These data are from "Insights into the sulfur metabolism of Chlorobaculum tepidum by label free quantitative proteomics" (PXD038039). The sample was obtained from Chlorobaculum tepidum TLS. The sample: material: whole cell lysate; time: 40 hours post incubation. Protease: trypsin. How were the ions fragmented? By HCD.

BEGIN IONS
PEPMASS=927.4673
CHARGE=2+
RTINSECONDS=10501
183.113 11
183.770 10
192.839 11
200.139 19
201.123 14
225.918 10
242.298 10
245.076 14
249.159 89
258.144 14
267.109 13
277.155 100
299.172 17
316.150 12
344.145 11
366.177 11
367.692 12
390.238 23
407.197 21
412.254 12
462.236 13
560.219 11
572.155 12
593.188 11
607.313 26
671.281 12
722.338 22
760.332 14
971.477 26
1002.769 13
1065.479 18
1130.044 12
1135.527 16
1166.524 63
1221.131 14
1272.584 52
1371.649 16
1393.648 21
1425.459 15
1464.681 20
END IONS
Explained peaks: y3 at 407.197, y5 at 607.313, y6 at 722.338, y9 at 1065.479, y10 at 1166.524, y12 at 1393.648, y13 at 1464.681, b2 at 277.155, b3 at 390.238, y2-18 at 258.144, a2 at 249.159, internal SL-18 at 183.113, internal SL at 201.123, internal DE at 245.076, internal LAN at 299.172, internal DSL at 316.150, internal DEV at 344.145, internal LANI at 412.254, internal YLAN at 462.236
Proposed sequence: IYLANITDEVDSLMEK
Certainty: 99%
Other candidates: -
Molecular formula: C81H132N18O29S | Mass error: +3.9 ppm | Organism: Chlorobaculum tepidum | Precursor neutral mass: 1852.920 Da | Order not shown by the fragments: I1-Y2, N5-I6, D8-V10, S12-L13, M14-K16